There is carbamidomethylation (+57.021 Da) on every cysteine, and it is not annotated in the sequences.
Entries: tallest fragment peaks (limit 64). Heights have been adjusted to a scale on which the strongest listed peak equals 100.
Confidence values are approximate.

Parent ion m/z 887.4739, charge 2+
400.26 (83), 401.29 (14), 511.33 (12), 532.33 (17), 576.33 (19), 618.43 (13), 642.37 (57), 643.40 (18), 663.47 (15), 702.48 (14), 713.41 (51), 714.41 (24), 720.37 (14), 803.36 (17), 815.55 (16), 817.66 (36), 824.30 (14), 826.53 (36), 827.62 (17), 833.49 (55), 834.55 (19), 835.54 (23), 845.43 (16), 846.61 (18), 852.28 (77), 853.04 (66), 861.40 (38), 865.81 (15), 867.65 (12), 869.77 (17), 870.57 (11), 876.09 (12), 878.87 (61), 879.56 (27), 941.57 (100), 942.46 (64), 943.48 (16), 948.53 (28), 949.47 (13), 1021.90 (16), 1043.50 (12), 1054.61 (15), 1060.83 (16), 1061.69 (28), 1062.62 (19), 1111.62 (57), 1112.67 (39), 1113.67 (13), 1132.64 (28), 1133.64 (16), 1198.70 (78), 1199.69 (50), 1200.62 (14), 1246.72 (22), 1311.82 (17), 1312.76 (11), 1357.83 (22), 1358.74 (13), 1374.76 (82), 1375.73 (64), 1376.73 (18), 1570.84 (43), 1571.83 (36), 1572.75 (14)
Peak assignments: 400.26 [y4], 642.37 [y6 +NQ], 713.41 [y7 +A], 826.53 [y8 +L], 941.57 [y9 +D], 1054.61 [y10 +I], 1111.62 [y11 +G], 1198.70 [y12 +S], 1311.82 [y13 +L], 576.33 [b5], 663.47 [b6 +S], 720.37 [b7 +G], 833.49 [b8 +I], 948.53 [b9 +D], 1061.69 [b10 +L], 1132.64 [b11 +A], 1246.72 [b12 +N], 1374.76 [b13 +Q], 1570.84 [b15 +PV], 511.33 [y5-NH3], 702.48 [b7-H2O], 815.55 [b8-H2O], 1043.50 [b10-H2O], 878.87 [precursor-H2O++], 401.29 [y4 isotope], 643.40 [y6 isotope], 714.41 [y7 isotope], 827.62 [y8 isotope], 834.55 [b8 isotope], 942.46 [y9 isotope], 949.47 [b9 isotope], 1062.62 [b10 isotope], 1112.67 [y11 isotope], 1133.64 [b11 isotope], 1199.69 [y12 isotope], 1312.76 [y13 isotope], 1375.73 [b13 isotope], 1571.83 [b15 isotope]
Proposed sequence: YLADLSGIDLANQPVGK
Estimated confidence: secure
Mods: none | Monoisotopic mass: 1772.9309 Da | Bond coverage: 11 of 16 | Measured neutral mass: 1772.933 Da

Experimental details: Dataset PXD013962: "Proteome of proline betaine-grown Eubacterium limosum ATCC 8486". The sample material stems from Eubacterium limosum. The sample: strain: ATCC 8486; material: cells; medium: defined medium with 50 mM proline betaine; treatment: growth substrate proline betaine. Cleaved with trypsin. Mass spectrometer used: Orbitrap Fusion. Expect fragment mass errors of up to 0.5 m/z.